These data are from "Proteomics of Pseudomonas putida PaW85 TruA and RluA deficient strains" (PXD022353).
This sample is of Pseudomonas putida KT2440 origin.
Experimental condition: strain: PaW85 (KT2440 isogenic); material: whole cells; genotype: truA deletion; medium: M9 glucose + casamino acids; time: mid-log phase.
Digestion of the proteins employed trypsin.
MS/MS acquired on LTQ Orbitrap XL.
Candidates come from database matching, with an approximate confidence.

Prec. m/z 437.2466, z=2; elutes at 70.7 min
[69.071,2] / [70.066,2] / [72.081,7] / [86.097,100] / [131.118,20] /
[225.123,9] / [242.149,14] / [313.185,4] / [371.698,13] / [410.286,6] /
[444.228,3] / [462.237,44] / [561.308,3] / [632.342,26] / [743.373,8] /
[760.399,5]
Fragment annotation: immonium L/I 86.097, y4 462.237, y6 632.342, b2 242.149, y7-H2O^2 371.698, b2-NH3 225.123, y7-NH3 743.373, immonium V 72.081, y7 760.399, b3 313.185, y4-H2O 444.228, y5 561.308, immonium P 70.066
Top candidate: IQAVPSMK, confident
Modifications: none; Formula: C38H68N10O11S; Share of listed intensity explained: 90%; Protein: SH3b domain-containing protein (PP_1245, Q88NG4); Organism: Pseudomonas putida; Measured neutral mass: 872.479 Da